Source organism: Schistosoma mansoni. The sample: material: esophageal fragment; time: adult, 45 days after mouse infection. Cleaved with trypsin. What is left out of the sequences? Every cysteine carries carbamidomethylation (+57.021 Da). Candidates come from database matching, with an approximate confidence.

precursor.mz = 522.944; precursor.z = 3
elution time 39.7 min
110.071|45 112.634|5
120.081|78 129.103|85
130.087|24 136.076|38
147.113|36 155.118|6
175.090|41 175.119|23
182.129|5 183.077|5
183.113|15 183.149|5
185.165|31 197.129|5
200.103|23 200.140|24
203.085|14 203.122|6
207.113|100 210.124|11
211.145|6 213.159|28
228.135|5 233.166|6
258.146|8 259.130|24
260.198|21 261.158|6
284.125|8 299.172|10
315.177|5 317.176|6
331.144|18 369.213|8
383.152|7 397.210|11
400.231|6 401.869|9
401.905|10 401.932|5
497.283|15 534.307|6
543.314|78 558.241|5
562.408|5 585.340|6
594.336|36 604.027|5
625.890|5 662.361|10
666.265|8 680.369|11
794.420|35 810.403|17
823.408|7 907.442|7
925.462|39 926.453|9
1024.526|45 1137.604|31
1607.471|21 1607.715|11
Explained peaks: 147.11 y1 +K | 260.20 y2 +I | 543.31 y5 +PGE | 680.37 y6 +H | 794.42 y7 +N | 925.46 y8 +M | 1137.60 y10 +IV | 203.09 b2 +MA | 331.14 b3 +Q | 1024.53 b9 | 129.10 y1-H2O | 130.09 y1-NH3 | 662.36 y6-H2O | 907.44 y8-H2O | 175.09 a2 | 284.13 internal PGE | 299.17 internal AQV | 383.15 internal MNH | 397.21 internal PGEI | 110.07 imm. H
Best hit: MAQVIVMNHPGEIK (confidence 0.99)
Share of listed intensity explained: 46%
From protein: Elongation factor 1-alpha (G4VAD2)
Protein positions: 345-358
Taxon: Schistosoma mansoni
Precursor neutral mass: 1565.810 Da
Peptide ends: one end was not made by the enzyme